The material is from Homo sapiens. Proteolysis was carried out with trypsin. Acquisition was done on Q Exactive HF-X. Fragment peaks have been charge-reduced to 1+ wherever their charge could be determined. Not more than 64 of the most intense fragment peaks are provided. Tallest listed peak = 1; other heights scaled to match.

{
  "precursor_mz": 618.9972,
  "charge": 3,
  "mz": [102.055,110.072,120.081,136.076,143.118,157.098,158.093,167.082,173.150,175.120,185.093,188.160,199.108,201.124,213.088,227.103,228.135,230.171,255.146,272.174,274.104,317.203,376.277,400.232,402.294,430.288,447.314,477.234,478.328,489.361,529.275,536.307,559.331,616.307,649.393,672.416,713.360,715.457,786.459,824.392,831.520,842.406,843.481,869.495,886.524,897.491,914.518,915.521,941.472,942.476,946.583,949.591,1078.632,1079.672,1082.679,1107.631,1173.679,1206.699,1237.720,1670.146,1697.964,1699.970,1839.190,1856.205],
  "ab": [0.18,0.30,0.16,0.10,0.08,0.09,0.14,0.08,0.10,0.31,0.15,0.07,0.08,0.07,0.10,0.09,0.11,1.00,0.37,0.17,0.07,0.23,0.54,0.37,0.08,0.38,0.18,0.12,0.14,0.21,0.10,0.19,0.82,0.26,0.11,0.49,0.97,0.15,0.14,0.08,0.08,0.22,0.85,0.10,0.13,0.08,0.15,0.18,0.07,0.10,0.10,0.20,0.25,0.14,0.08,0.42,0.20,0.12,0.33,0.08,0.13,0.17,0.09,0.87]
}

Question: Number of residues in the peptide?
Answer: The peptide is 16 residues long.

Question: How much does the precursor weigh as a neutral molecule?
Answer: In daltons, 1853.970, from (m/z − 1.00728) × 3.

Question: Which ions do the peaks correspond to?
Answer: y1 = 175.120, y2 = 272.174, y4 = 400.232, y5 = 529.275, y6 = 616.307, y7 = 713.360, y8 = 842.406, y9 = 941.472, b1 = 317.203, b2 = 430.288, b3 = 559.331, b4 = 672.416, b5 = 786.459, b6 = 843.481, b7 = 914.518, y1-NH3 = 158.093, y2-NH3 = 255.146, y8-H2O = 824.392, b7-NH3 = 897.491, a2 = 402.294, a7 = 886.524, PS-CO internal = 157.098, PS-H2O internal = 167.082, PS internal = 185.093, EP-CO internal = 199.108, EP internal = 227.103, LN internal = 228.135, SEG internal = 274.104, Imm-E = 102.055, cleaved tag = 230.171

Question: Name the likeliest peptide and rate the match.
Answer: [TMT6plex]-SLELNGAVEPSEGAPR
Estimated probability: 99%
Other contenders: nothing close

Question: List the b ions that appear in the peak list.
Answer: b1, b2, b3, b4, b5, b6 and b7.

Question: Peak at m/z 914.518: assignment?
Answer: Ion: b7. m/z: 914.518. Corresponds to the first 7 residues (SLELNGA), charge 1+.

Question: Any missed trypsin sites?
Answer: No, none.